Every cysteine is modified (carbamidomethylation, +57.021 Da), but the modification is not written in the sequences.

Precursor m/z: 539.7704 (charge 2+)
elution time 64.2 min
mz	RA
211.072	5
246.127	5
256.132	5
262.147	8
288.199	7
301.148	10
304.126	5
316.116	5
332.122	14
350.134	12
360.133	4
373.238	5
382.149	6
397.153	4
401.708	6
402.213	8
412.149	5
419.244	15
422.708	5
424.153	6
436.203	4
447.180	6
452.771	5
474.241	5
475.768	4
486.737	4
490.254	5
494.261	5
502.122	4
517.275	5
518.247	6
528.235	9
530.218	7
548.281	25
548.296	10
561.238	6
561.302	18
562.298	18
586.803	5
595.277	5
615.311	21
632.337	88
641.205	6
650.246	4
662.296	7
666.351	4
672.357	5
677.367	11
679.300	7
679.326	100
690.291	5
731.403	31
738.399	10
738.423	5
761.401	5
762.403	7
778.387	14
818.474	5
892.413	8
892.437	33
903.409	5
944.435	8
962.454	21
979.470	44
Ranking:
  VSNVMEMIR [firm]
Modified residues: none
Elemental formula: C44H79N13O14S2
Theoretical neutral mass: 1077.5311 Da
Error: -4.5 ppm
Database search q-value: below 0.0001
From protein: Pre-mRNA-processing factor 39 (prp39, O74970)
Protein positions: 490-498
Observed mass: 1077.526 Da
Residues whose order the peaks leave open: I8-R9
Peak labels: 288.199 y2 | 301.148 b3 | 402.213 y3-NH3 | 419.244 y3 | 548.281 y4 | 662.296 y5-NH3 | 679.326 y5 | 778.387 y6 | 892.437 y7 | 962.454 y8-NH3 | 979.470 y8

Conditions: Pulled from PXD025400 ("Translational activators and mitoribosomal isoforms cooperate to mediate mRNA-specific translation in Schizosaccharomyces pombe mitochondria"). Sample: Schizosaccharomyces pombe 927. The sample: material: mitochondria; extract: anti-cMyc immunoprecipitate. Proteolysis was carried out with trypsin. The instrument used was timsTOF Pro.